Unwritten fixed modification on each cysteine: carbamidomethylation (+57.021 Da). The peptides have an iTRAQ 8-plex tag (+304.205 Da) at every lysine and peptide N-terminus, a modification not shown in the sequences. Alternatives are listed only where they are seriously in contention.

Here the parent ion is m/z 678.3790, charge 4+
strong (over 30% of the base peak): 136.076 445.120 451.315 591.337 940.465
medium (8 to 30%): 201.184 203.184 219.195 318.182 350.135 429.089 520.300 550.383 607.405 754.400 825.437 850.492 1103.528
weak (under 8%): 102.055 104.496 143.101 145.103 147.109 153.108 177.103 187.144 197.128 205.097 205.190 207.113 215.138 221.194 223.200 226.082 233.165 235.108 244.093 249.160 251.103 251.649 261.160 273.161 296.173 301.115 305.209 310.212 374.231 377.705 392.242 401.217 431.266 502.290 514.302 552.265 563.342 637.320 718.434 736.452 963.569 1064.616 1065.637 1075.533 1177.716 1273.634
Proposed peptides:
#1 SQAYADYIGFILTLNEGVK - confident
Modifications: only the fixed ones; Calculated mass: 2709.4839 Da; Precursor mass error: +1.1 ppm; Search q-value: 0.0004; Protein match: Serine/threonine-protein phosphatase 2A activator (Ptpa, A0ABK0L0P6); Position in protein: 42-60; Observed mass: 2709.487 Da
What each peak is: Imm-Y at 136.08 | b6 at 940.47 | y1 at 451.32 | b3 at 591.34 | y3 at 607.41 | b2 at 520.30 | b7 at 1103.53 | b4 at 754.40 | IGF internal at 318.18 | y5 at 850.49 | b5 at 825.44 | YAD internal at 350.14 | y2 at 550.38 | b1 at 392.24 | a3 at 563.34 | y4 at 736.45 | NE internal at 244.09 | whole tag at 305.21 | b9 at 1273.63 | y7 at 1064.62 | GF internal at 205.10 | b2-H2O at 502.29 | y6 at 963.57 | LT internal at 215.14 | LT-CO internal at 187.14 | FI-CO internal at 233.17 | a7 at 1075.53 | FI internal at 261.16 | y4-H2O at 718.43 | AY internal at 235.11 | y7 iso1 at 1065.64 | IGFI internal at 431.27 | NEG internal at 301.12 | y8 at 1177.72 | NE-H2O internal at 226.08 | AY-CO internal at 207.11 | LT-H2O internal at 197.13 | Imm-E at 102.06 | GF-CO internal at 177.10

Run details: The sample derives from Rattus rattus. Conditions of this sample: material: INS-1E insulinoma cells; strain: INS-1E. The enzyme used for digestion was trypsin. Precursors were fragmented using HCD; instrument: LTQ Orbitrap Velos.